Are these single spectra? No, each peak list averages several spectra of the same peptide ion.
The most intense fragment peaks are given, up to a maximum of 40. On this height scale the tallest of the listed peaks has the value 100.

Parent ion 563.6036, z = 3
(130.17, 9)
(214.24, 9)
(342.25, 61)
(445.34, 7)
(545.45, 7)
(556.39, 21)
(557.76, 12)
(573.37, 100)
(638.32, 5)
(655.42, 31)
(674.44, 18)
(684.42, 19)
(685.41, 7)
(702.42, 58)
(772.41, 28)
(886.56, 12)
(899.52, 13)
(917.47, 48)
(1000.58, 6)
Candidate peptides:
#1 GFHVTMVNTEFNHR [90%]
PTMs: none; Chemical formula: C74H109N23O21S; Monoisotopic mass: 1687.7889 Da; Cleavages seen: 5 of 13
Labelled peaks:
mz,ion
342.25,b3
556.39,y4-NH3
557.76,p-H2O³⁺
573.37,y4
655.42,b6-H2O
674.44,y11²⁺
684.42,y5-H2O
702.42,y5
772.41,b7
886.56,b8
899.52,y7-H2O
917.47,y7

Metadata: Sample source (organism): Zea mays. The data were collected using HCD fragmentation. Fragment m/z values are accurate only to about 0.5.